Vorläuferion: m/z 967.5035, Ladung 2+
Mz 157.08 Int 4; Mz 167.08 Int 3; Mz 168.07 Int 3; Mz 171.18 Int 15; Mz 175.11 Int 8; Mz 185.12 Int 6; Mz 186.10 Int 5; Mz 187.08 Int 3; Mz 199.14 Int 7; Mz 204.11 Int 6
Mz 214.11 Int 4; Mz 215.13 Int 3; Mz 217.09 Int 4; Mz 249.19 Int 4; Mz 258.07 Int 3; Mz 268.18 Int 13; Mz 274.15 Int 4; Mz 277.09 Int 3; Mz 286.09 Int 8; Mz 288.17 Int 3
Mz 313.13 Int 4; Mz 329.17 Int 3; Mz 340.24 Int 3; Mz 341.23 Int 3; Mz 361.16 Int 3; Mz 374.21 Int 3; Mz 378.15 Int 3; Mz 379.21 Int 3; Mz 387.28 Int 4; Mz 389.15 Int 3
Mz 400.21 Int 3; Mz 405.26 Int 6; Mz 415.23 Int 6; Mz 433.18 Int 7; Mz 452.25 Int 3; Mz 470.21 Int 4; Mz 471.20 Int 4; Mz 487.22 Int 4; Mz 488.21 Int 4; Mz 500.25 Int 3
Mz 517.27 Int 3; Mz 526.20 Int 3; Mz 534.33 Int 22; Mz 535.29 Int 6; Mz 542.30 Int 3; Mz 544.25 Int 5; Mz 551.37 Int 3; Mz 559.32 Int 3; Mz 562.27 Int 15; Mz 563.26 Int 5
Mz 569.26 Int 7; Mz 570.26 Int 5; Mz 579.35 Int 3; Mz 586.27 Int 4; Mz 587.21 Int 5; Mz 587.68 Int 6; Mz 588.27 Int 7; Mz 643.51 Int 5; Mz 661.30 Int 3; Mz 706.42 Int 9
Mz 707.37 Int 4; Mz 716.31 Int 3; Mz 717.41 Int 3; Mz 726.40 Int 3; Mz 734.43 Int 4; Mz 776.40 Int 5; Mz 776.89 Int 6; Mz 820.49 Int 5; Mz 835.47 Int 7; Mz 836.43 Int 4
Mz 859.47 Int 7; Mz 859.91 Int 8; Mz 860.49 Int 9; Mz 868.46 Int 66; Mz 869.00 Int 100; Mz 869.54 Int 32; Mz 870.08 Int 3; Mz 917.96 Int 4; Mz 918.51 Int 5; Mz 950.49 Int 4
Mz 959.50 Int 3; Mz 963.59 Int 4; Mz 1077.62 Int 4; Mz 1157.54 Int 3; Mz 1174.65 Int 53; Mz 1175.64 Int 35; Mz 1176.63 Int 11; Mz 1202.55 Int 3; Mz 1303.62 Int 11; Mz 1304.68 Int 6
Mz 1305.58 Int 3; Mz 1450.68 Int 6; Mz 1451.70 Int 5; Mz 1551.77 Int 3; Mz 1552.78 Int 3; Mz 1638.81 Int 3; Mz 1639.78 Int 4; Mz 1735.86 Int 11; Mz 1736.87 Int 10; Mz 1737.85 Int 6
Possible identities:
1. VVPSTFEPNKEGDFVLR, probability 99%
Modifications: none | Molecular formula: C88H136N22O27 | Calculated monoisotopic mass: 1932.9945 Da | Bonds covered: 15 of 16 | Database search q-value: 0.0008 | Protein match: Calpain-1 catalytic subunit (CAPN1, P07384) | Position in protein: 496-512
Interpreted peaks: y1 = 175.11; y2 = 288.17; y3 = 387.28; y4 = 534.33; y6 = 706.42; y7 = 835.47; y8 = 963.59; y9 = 1077.62; y10 = 1174.65; y11 = 1303.62; y12 = 1450.68; y13 = 1551.77; y13++ = 776.40; y14 = 1638.81; y15 = 1735.86; y15++ = 868.46; y16++ = 917.96; b2 = 199.14; y1-H2O = 157.08; y4-NH3 = 517.27; a2 = 171.18; a3 = 268.18; y4 isotope = 535.29; y6 isotope = 707.37; y7 isotope = 836.43; y10 isotope = 1175.64; y11 isotope = 1304.68; y12 isotope = 1451.70; y13 isotope = 1552.78; y14 isotope = 1639.78; y15 isotope = 1736.87

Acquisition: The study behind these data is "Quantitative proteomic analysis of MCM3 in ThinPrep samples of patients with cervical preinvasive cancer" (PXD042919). Species of origin: Homo sapiens. Experimental condition: material: cervical cytology cells (ThinPrep liquid-based sample); method: Orbitrap Fusion Lumos, DDA. Protease: trypsin. Low-resolution MS/MS; allow 0.5 m/z on fragment masses.